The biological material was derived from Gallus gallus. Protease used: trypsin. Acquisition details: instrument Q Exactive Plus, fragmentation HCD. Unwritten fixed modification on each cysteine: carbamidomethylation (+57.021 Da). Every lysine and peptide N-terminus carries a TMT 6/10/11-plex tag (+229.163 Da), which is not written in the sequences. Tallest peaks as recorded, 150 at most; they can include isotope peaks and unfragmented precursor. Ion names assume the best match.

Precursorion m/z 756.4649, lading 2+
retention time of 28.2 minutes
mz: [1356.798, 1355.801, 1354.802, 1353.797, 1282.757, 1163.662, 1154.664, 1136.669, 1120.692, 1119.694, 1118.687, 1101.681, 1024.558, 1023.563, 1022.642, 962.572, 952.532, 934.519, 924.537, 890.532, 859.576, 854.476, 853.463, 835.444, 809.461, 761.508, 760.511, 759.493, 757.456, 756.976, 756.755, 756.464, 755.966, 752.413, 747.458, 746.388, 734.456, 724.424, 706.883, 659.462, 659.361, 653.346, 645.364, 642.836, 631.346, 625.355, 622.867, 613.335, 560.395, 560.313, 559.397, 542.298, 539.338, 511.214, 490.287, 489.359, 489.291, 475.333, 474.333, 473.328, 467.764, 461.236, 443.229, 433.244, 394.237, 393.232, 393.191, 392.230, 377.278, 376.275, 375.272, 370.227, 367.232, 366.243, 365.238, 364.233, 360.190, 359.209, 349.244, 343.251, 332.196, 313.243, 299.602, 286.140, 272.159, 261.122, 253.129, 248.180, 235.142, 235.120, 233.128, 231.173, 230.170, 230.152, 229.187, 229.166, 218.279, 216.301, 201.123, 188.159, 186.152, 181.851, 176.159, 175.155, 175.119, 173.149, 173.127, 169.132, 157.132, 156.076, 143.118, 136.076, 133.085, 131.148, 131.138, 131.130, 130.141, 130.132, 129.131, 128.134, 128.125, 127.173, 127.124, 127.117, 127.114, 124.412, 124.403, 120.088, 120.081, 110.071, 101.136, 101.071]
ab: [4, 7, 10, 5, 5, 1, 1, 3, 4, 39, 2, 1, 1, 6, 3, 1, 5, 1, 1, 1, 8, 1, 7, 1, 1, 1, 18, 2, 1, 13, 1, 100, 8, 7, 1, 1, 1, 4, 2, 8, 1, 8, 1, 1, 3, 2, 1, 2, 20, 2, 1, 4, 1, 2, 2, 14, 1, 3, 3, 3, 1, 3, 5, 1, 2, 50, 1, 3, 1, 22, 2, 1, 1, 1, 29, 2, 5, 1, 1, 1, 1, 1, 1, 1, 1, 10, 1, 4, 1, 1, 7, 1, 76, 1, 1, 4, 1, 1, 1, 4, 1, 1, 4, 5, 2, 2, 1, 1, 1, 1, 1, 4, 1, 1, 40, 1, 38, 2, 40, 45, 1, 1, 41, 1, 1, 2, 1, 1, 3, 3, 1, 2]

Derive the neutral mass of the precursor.
1510.915 Da, from (m/z − 1.00728) × 2.

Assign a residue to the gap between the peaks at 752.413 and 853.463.
Subtraction gives 101.050, which matches the residue mass of threonine (T) (101.048).

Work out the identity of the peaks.
376.275 (y1 +K); 489.359 (y2 +L); 560.395 (y3 +A); 659.462 (y4 +V); 760.511 (y5 +T); 859.576 (y6 +V); 1022.642 (y7 +Y); 1119.694 (y8 +P); 393.232 (b1 +Y); 490.287 (b2 +P); 653.346 (b3 +Y); 752.413 (b4 +V); 853.463 (b5 +T); 952.532 (b6 +V); 1023.563 (b7 +A); 1101.681 (y8-18); 934.519 (b6-18); 365.238 (a1); 625.355 (a3); 724.424 (a4); 924.537 (a6); 747.458 (precursor-18^2+); 756.464 (precursor^2+); 173.127 (int(VT-28)); 201.123 (int(VT)); 233.128 (int(PY-28)); 261.122 (int(PY)); 272.159 (int(TVA)); 360.190 (int(PYV)); 461.236 (int(PYVT)); 631.346 (int(PYVTVA)); 136.076 (Y immonium); 230.170 (whole tag); 127.124 (tag reporter); 128.125 (tag reporter); 128.134 (tag reporter); 129.131 (tag reporter); 130.132 (tag reporter); 130.141 (tag reporter); 131.130 (tag reporter); 131.138 (tag reporter); 131.148 (tag reporter); 231.173 (whole tag M+1); 366.243 (a1 M+1); 377.278 (y1 M+1); 394.237 (b1 M+1); 1024.558 (b7 M+1); 1120.692 (y8 M+1)

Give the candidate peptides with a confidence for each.
YPYVTVALK
Probability correct: 99%
Other candidates: n/a

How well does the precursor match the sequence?
Compared with the calculated m/z (756.4655), the error amounts to -0.8 ppm.

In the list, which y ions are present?
y1, y2, y3, y4, y5, y6, y7 and y8.